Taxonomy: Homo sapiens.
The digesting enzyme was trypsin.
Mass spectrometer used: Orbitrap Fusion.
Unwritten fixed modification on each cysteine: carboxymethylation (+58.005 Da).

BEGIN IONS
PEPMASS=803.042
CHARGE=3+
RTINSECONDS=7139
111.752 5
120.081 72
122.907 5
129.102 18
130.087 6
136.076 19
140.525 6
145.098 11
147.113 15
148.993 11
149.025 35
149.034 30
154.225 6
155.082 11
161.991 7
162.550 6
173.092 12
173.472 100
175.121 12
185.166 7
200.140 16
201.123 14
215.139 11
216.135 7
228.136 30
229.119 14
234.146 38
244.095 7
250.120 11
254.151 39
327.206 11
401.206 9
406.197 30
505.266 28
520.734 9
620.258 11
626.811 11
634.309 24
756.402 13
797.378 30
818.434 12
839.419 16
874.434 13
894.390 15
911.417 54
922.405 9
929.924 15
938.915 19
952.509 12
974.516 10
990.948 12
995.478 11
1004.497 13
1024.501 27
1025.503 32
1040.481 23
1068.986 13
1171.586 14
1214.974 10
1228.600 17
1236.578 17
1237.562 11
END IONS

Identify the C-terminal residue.
Lysine, written K.

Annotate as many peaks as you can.
y1+ at 147.113 | y2+ at 234.146 | y4+ at 406.197 | y5+ at 505.266 | y6+ at 634.309 | y7+ at 797.378 | y8+ at 911.417 | y9+ at 1024.501 | y10+ at 1171.586 | y11+ at 1228.600 | b2+ at 173.092 | b4+ at 401.206 | b11+ at 1236.578 | y1-H2O+ at 129.102 | y1-NH3+ at 130.087 | y2-H2O+ at 216.135 | y8-NH3+ at 894.390 | b2-H2O+ at 155.082 | b3-H2O+ at 254.151 | a2+ at 145.098 | IN-CO internal at 200.140 | TV internal at 201.123 | IN internal at 228.136 | VE internal at 229.119 | DQ internal at 244.095 | immonium F at 120.081 | immonium Y at 136.076 | y9+ isotope at 1025.503

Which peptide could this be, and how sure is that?
ATVECVKDQFGFINYEVGDSK (0.99)

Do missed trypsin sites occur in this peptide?
Yes; the enzyme missed 1, after K7.

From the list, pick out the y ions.
y1, y2, y4, y5, y6, y7, y8, y9, y10 and y11.

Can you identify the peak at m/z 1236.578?
You are looking at b11+ at m/z 1236.578, which corresponds to the first 11 residues (ATVECVKDQFG), charge 1+.